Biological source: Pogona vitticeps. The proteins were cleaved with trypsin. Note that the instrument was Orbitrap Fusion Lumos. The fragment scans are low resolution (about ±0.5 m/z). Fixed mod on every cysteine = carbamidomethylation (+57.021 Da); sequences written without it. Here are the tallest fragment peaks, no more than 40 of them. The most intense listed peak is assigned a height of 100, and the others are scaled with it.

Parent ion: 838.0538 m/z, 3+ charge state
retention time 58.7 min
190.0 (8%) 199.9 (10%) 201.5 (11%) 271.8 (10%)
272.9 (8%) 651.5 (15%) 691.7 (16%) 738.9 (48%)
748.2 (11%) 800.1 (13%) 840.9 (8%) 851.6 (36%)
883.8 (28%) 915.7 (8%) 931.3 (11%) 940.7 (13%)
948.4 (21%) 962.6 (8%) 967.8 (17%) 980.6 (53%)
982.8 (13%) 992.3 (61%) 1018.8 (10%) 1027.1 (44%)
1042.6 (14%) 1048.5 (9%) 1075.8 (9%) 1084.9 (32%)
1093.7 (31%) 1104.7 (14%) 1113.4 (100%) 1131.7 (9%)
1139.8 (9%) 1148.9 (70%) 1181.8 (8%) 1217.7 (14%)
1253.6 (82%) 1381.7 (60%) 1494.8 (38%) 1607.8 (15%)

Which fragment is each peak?
y(5) 651.5; y(7) +LS 851.6; y(8) +E 980.6; y(9) +I 1093.7; y(10) +C 1253.6; y(11) +K 1381.7; y(11)++ 691.7; y(12) +L 1494.8; y(12)++ 748.2; y(13) +L 1607.8; y(15)++ +SA 883.8; y(16)++ +E 948.4; y(18)++ +AS 1027.1; y(19)++ +D 1084.9; y(20)++ +G 1113.4; y(21)++ +A 1148.9; y(22)+++ +T 800.1; b(12) 1131.7; y(8)-H2O 962.6; y(17)-H2O++ 982.8; y(21)-H2O++ 1139.8; y(19)-H2O++ or y(9)-H2O 1075.8

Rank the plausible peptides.
DTAGDASESALLKCIELSCGCVR
Estimated confidence: 99%

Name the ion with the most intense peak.
m/z 1113.4, ion y(20)++, the last 20 residues (GDASESALLKCIELSCGCVR), charge 2+.

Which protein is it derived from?
Sodium/potassium-transporting ATPase subunit alpha (LOC110081459, A0ABM5F4D5), residues 451 to 473.

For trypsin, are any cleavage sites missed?
After K13; 1 in total.